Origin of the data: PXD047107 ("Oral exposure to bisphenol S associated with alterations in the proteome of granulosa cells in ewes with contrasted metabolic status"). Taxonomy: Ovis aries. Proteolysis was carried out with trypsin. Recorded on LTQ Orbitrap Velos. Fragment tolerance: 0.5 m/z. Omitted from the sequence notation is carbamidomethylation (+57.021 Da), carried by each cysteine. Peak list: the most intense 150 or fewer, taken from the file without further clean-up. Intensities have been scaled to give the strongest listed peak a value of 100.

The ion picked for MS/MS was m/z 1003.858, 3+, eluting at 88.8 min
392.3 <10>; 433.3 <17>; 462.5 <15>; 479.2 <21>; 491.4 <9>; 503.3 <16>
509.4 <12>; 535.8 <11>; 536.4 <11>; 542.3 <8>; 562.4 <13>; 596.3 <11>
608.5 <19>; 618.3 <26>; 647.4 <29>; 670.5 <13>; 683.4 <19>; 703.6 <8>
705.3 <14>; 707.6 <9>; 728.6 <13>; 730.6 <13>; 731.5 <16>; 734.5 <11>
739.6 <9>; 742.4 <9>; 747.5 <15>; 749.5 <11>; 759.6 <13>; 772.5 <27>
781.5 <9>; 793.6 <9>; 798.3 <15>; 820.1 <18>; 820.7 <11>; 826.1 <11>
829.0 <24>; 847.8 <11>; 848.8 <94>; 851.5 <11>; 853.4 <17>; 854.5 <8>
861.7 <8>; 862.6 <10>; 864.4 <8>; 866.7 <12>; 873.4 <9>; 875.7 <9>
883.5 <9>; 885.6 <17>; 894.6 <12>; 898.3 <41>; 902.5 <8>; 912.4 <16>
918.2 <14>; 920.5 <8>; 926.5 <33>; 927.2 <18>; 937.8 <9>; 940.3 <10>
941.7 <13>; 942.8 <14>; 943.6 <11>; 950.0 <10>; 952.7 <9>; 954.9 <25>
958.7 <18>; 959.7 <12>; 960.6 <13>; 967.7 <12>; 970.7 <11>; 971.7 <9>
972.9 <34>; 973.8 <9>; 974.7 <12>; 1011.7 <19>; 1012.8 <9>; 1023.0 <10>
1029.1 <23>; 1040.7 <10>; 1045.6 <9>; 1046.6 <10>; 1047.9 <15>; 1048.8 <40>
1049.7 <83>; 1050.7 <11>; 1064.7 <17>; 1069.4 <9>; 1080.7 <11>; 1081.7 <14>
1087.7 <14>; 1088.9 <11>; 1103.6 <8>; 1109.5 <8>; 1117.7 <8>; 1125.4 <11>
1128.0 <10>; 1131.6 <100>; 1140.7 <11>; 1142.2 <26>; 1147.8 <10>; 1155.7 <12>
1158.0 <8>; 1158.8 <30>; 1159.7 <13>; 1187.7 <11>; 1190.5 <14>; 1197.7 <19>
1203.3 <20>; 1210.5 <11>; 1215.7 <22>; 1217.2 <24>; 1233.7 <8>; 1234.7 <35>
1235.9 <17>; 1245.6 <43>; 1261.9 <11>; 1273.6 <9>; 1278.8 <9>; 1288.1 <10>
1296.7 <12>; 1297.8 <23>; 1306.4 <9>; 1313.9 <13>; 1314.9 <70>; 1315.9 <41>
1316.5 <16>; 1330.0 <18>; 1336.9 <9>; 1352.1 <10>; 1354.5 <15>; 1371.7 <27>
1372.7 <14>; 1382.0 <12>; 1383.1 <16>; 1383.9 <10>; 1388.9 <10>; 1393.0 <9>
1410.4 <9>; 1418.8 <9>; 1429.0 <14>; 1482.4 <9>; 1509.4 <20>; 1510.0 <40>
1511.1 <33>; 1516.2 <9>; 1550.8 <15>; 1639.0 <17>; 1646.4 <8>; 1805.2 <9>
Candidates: {"EDYLDIYVFGVGPLVNQENINALASKK": "almost certain"}
Mods: none | Chemical formula: C137H213N33O43 | Calculated monoisotopic mass: 3008.5495 Da | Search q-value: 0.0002 | Observed mass: 3008.552 Da
Annotated peaks: 433.3 y4+; 503.3 b4-H2O+; 618.3 b5-H2O+ or y18+++; 731.5 y7+; 749.5 b6+; 820.1 y15++; 848.8 y16++; 898.3 y17++ or b16++; 912.4 b7+; 926.5 y18++; 958.7 y9+; 959.7 y9+ isotope; 1011.7 b8+; 1012.8 b8+ isotope; 1049.7 y20++; 1087.7 y10+; 1088.9 y10+ isotope; 1131.6 y21++; 1158.8 b9+; 1159.7 b9+ isotope; 1187.7 y22++ or a10+; 1215.7 y11+ or b10+; 1245.6 y23++; 1296.7 b11-H2O+; 1314.9 b11+; 1315.9 b11+ isotope; 1330.0 y12+; 1371.7 b12+; 1372.7 b12+ isotope; 1639.0 y15+